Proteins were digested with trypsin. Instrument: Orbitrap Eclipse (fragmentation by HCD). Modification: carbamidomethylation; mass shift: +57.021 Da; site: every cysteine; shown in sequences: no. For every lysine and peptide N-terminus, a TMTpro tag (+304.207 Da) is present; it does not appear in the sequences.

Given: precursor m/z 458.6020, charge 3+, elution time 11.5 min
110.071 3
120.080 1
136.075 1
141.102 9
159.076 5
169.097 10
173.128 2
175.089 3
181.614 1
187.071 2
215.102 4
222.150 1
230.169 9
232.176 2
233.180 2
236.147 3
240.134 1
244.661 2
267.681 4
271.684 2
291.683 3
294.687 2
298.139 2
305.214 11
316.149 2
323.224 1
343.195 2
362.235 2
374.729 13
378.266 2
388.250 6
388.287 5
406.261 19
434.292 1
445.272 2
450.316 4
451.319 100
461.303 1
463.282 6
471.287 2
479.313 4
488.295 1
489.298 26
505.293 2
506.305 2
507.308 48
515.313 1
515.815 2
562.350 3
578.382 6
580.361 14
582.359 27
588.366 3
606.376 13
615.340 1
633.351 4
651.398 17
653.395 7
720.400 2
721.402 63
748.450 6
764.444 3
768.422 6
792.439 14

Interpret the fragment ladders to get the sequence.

Taking the precursor at m/z 458.6020 with its charge of 3+, we get a neutral mass of 1372.784 Da.

From a start of water plus a proton (19.018), the y ions read from the C-terminal end:
y1 451.319: +432.301 = K(+304.21)
y2 582.359: +131.040 = M
y3 653.395: +71.036 = A
y4 768.422: +115.027 = D
Subtracting the last y ion from MH+: 605.37 = an unread stretch

In the b series, reading runs from the N-terminus and begins at a proton (1.007):
b1 406.261: +405.254 = T with the terminal +304.21
b2 507.308: +101.047 = T
b3 606.376: +99.068 = V
b4 721.402: +115.026 = D
b5 792.439: +71.037 = A
From the last b ion to the whole peptide (MH+ - H2O): 563.34 = possibly K(+304.21) + M

The matching sequence is TTVDAMK, which has a calculated mass of 1372.788 Da.

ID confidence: 0.99
Peak annotations: int. DA-CO = 159.076, int. DA = 187.071, int. VD = 215.102, y2^2 = 291.683, int. TVD-H2O = 298.139, whole tag = 305.214, int. TVD = 316.149, a1 = 378.266, b1 = 406.261, y1-NH3 = 434.292, y1 = 451.319, a2 = 479.313, b2-H2O = 489.298, b2 = 507.308, a3 = 578.382, y2 = 582.359, b3-H2O = 588.366, b3 = 606.376, y3 = 653.395, b4 = 721.402, a5 = 764.444, y4 = 768.422, b5 = 792.439